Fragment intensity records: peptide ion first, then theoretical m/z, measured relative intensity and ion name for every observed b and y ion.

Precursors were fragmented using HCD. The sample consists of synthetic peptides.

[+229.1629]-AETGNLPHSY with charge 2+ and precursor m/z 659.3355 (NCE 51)
182.08	4	y1
269.11	2	y2
301.21	32	b1
406.17	4	y3
430.25	51	b2
531.30	34	b3
588.32	68	b4
702.36	100	b5
815.45	5	b6

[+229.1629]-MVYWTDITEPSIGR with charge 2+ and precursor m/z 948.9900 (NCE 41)
175.12	27	y1
232.14	9	y2
345.22	4	y3
361.21	100	b1
460.28	60	b2
494.26	2	y9^2
529.31	85	y5
623.34	42	b3
658.35	4	y6
759.40	7	y7
809.42	12	b4
872.48	37	y8
910.47	5	b5
987.51	7	y9
1025.50	32	b6
1088.56	8	y10
1138.58	3	b7
1239.63	2	b8
1274.64	7	y11
1437.70	7	y12
1536.77	3	y13

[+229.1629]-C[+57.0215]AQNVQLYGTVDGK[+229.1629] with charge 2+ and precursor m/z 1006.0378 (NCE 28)
376.28	6	y1
390.20	15	b1
433.30	100	y2
461.24	10	b2
548.32	14	y3
589.30	15	b3
647.39	6	y4
703.34	17	b4
748.44	6	y5
802.41	26	b5
805.46	27	y6
930.47	21	b6
968.53	22	y7
1043.55	19	b7
1081.61	11	y8
1206.61	11	b8
1209.67	10	y9
1263.64	2	b9
1308.74	3	y10
1364.68	3	b10
1422.78	3	y11
1463.75	2	b11
1550.84	1	y12
1578.78	10	b12
1621.87	1	y13